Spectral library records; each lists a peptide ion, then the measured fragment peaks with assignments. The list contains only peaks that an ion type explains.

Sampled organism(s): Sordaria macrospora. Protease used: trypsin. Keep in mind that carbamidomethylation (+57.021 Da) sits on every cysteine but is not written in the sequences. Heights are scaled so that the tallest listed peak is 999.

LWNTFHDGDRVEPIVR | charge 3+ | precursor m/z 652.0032
1040.582 999 [y9]
827.922 875 [y14++]
272.175 871 [a2]
1439.735 746 [y12]
1292.672 737 [y11]
300.171 662 [b2]
484.323 540 [y4]
159.091 464 [imm W]
175.119 462 [y1]
819.413 452 [y14-NH3++]
770.895 438 [y13++]
868.540 432 [y7]
1155.611 279 [y10]
912.452 109 [y15-NH3++]
712.434 108 [y6]
1275.656 101 [y11-NH3]
414.214 78 [b3]
762.390 70 [y13-NH3++]
920.958 65 [y15++]
216.099 57 [internal-NT]
253.095 43 [internal-HD]
818.910 42 [y14-H2O++]
188.103 29 [internal-NT-CO]
Reliability: near certain, 99%

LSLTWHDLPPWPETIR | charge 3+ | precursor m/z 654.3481
615.346 999 [y5]
898.478 459 [y7]
966.508 305 [b8]
853.420 230 [b7]
995.528 201 [y8]
498.268 179 [y8++]
308.176 162 [y5++]
518.290 130 [y4]
801.424 125 [y6]
389.250 102 [y3]
835.411 78 [b7-H2O]
948.492 69 [b8-H2O]
284.139 69 [internal-PW]
938.506 66 [a8]
175.119 65 [y1]
381.193 55 [internal-PPW]
1223.636 52 [y10]
201.123 51 [b2]
159.091 49 [imm W]
256.144 49 [internal-PW-CO]
598.321 48 [y5-NH3]
173.129 43 [a2]
253.093 43 [internal-HD]
1108.603 35 [y9]
738.391 35 [b6]
532.281 32 [b9++]
366.177 30 [internal-HDL]
439.174 29 [internal-WHD]
540.217 28 [internal-TWHD]
227.102 27 [internal-PE]
199.107 27 [internal-PE-CO]
328.148 20 [internal-PET]
296.197 20 [b3-H2O]
523.279 18 [b9-H2O++]
324.145 16 [internal-WH]
449.743 15 [y7++]
183.150 14 [internal-LP-CO]
1360.687 14 [y11]
597.334 12 [y5-H2O]
825.428 12 [a7]
288.203 11 [y2]
372.224 11 [y3-NH3]
211.145 11 [internal-LP]
1346.689 11 [b11]
474.750 10 [b8-H2O++]
Reliability: near certain, 99%

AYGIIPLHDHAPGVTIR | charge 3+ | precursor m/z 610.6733
1312.707 999 [y12]
207.113 393 [a2]
136.076 353 [imm Y]
642.392 309 [y6]
1102.578 300 [y10]
850.489 262 [y8]
798.454 179 [y15++]
292.129 174 [b3]
965.515 156 [y9]
235.107 117 [b2]
377.218 85 [a4]
671.326 78 [internal-PLHDHA]
463.229 67 [internal-PLHD]
1294.704 56 [y12-H2O]
251.150 52 [internal-LH]
253.093 48 [internal-HD]
405.212 47 [b4]
1215.661 45 [y11]
175.119 43 [y1]
143.118 42 [internal-GI-CO]
608.330 37 [y11++]
600.287 36 [internal-PLHDH]
321.700 33 [y6++]
334.176 32 [internal-YGI]
348.203 29 [internal-PLH]
171.112 25 [internal-GI]
284.196 22 [internal-GII]
389.250 21 [y3]
183.149 21 [internal-IP-CO]
221.092 17 [internal-YG]
542.785 16 [y10-H2O++]
769.943 15 [y14++]
211.144 14 [internal-IP]
483.262 14 [y9++]
461.189 11 [internal-HDHA]
209.103 10 [internal-HA]
Reliability: near certain, 99%

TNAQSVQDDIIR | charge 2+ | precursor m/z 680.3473
945.501 999 [y8]
216.098 514 [b2]
759.400 487 [y6]
1144.595 354 [y10]
858.467 314 [y7]
287.135 308 [b3]
1073.563 282 [y9]
631.341 184 [y5]
516.313 163 [y4]
401.286 123 [y3]
175.119 122 [y1]
200.103 72 [internal-AQ]
742.376 68 [y6-NH3]
1055.554 67 [y9-H2O]
269.125 66 [b3-H2O]
270.109 61 [b3-NH3]
398.167 60 [b4-NH3]
528.276 59 [y9-H2O++]
741.392 56 [y6-H2O]
288.203 55 [y2]
199.071 53 [b2-NH3]
927.488 43 [y8-H2O]
415.190 35 [b4]
198.088 34 [b2-H2O]
188.104 32 [a2]
101.070 31 [imm Q]
485.201 27 [b5-NH3]
502.225 25 [b5]
186.087 19 [internal-NA]
928.478 13 [y8-NH3]
397.184 13 [b4-H2O]
314.144 12 [internal-NAQ]
158.093 11 [y1-NH3]
Reliability: near certain, 99%